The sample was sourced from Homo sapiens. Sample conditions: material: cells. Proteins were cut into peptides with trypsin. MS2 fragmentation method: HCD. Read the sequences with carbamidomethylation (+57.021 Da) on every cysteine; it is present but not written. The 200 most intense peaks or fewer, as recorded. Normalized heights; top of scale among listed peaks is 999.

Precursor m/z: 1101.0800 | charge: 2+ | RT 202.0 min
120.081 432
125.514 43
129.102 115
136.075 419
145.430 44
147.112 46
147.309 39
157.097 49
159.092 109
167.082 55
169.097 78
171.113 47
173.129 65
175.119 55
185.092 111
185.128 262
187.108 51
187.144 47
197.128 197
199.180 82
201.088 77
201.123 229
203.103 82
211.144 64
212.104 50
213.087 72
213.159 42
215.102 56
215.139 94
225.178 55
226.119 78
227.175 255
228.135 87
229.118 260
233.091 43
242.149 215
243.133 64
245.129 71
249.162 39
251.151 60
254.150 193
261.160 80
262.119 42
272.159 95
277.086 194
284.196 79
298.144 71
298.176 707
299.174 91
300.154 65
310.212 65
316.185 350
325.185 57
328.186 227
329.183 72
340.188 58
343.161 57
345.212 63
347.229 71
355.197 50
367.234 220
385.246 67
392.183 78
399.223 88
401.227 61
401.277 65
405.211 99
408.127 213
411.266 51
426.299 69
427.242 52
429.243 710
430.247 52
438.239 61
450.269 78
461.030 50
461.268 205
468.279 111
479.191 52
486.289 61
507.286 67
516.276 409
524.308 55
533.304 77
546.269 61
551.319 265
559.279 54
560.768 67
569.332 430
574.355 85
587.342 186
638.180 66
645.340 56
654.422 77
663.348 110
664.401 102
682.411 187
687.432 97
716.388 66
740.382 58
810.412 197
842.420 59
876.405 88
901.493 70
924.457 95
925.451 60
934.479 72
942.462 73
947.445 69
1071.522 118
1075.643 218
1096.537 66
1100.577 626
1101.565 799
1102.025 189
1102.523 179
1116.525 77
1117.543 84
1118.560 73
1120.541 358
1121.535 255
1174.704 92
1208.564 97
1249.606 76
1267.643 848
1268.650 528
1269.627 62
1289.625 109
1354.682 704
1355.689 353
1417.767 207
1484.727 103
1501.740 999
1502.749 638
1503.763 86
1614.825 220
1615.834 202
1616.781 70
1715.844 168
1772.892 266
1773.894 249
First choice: TTLLGTIFSPVFNFFSPANK - high, 99%
Modifications: none
Elemental formula: C106H157N23O28
Precursor error: -5.2 ppm
Matched intensity: 49%
Protein: CTD small phosphatase-like protein 2 (CTDSPL2, Q05D32)
Residues: 138-157
Organism: Homo sapiens
Neutral mass: 2200.145 Da
Fragment matches:
imm(F) 120.081
y1-H2O 129.102
y1 147.112
int(PA) 169.097
int(LG) 171.113
b2-H2O 185.092
int(TL-CO) 187.144
int(PV) 197.128
int(LL-CO) 199.180
b2 203.103
int(TL) 215.139
int(LL) 227.175
int(LGT-H2O) 254.150
y2 261.160
int(FN) 262.119
int(LGT) 272.159
int(LLG) 284.196
b3-H2O 298.176
b3 316.185
int(TLLG) 385.246
b4-H2O 411.266
y4 429.243
y4 isotope 430.247
b5-H2O 468.279
b5 486.289
y5 516.276
b6-H2O 569.332
b6 587.342
y6-H2O 645.340
y6 663.348
b7-H2O 682.411
y7 810.412
y8 924.457
y17-H2O++ 934.479
y9 1071.522
y11 1267.643
y11 isotope 1268.650
y12 1354.682
y12 isotope 1355.689
y13-NH3 1484.727
y13 1501.740
y13 isotope 1502.749
y13 2nd isotope 1503.763
y14 1614.825
y14 isotope 1615.834